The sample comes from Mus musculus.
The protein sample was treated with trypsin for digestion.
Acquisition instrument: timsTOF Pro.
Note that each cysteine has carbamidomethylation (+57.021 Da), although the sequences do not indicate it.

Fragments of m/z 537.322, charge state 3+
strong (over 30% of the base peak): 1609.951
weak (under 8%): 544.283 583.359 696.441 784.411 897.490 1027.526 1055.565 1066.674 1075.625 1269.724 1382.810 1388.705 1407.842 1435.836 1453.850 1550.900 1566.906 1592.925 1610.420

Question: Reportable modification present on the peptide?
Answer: No, nothing to report.

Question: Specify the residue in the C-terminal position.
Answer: Arginine (R).

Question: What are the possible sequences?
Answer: RALLELLTRPGNTR
How sure: almost certain, 99%

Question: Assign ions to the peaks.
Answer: y5 at 544.283, b5 at 583.359, b6 at 696.441, y7-17 at 784.411, y8-17 at 897.490, b9 at 1066.674, y11 at 1269.724, y12 at 1382.810, a13 at 1407.842, b13 at 1435.836, y13 at 1453.850, p at 1609.951

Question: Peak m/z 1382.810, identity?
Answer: What appears at m/z 1382.810 is y12, namely the last 12 residues (LLELLTRPGNTR), charge 1+.

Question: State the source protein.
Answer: ArfGAP with dual PH domains 1 (Adap1, E9PY16), residues 7 to 20.

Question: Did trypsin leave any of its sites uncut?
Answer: 1, on the C-terminal side of R1.

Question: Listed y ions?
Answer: y5, y11, y12 and y13.